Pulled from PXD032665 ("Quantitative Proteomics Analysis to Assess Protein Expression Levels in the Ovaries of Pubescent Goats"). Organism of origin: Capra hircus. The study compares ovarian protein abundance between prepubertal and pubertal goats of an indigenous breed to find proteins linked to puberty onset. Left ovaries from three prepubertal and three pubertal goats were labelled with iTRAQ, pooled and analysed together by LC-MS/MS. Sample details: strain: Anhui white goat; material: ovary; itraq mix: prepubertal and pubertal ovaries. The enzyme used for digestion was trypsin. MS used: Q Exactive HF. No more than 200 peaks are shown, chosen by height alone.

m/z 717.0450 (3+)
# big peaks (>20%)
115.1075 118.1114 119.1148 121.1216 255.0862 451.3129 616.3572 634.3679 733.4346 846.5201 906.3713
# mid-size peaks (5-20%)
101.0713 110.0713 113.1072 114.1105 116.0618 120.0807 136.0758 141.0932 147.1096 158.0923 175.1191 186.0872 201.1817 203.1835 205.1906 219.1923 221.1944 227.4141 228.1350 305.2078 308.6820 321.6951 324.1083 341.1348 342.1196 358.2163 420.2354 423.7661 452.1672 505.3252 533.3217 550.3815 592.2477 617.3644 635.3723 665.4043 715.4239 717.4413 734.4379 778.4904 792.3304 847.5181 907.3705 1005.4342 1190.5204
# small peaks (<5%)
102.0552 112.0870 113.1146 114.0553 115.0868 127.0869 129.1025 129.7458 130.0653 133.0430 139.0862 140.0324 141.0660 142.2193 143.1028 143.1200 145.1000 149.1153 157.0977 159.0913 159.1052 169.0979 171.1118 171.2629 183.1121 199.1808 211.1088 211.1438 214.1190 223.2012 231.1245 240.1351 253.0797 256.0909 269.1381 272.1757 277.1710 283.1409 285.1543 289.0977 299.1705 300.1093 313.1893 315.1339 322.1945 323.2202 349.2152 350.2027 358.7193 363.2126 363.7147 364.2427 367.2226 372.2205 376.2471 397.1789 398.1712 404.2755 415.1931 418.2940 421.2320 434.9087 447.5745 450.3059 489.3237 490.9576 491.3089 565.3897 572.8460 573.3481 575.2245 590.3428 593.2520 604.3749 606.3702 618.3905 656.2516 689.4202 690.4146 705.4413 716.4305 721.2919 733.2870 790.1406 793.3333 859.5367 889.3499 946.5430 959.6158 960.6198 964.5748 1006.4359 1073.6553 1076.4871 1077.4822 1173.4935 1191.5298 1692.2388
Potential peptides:
1. [iTRAQ8plex]-DLTVILNAVNAEC[Carbamidomethyl]QER, probability 99%
Mods: an iTRAQ 8-plex tag on the N-terminus and carbamidomethylation on C13
Formula: C83[13C]7H153N26[15N]O31S
Intensity explained: 48%
Order not fixed by the main ion series: C13-E15
Ion assignments: 101.0713 imm. Q, 102.0552 imm. E, 112.0870 imm. R-NH3, 113.1072 reporter, 113.1146 reporter, 114.1105 reporter, 115.1075 reporter, 118.1114 reporter, 119.1148 reporter, 121.1216 reporter, 133.0430 imm. C(cam), 158.0923 y1-NH3, 175.1191 y1, 285.1543 int(NAV), 299.1705 int(LNA), 415.1931 y3-NH3, 420.2354 b1, 505.3252 a2, 533.3217 b2, 575.2245 y4-NH3, 592.2477 y4, 593.2520 y4 M+1, 606.3702 a3, 616.3572 b3-H2O, 617.3644 b3-H2O M+1, 634.3679 b3, 635.3723 b3 M+1, 705.4413 a4, 715.4239 b4-H2O, 716.4305 b4-H2O M+1, 721.2919 y5, 733.4346 b4, 734.4379 b4 M+1, 792.3304 y6, 793.3333 y6 M+1, 846.5201 b5, 847.5181 b5 M+1, 889.3499 y7-NH3, 906.3713 y7, 907.3705 y7 M+1, 959.6158 b6, 960.6198 b6 M+1, 1005.4342 y8, 1006.4359 y8 M+1, 1073.6553 b7, 1076.4871 y9, 1077.4822 y9 M+1, 1173.4935 y10-NH3, 1190.5204 y10, 1191.5298 y10 M+1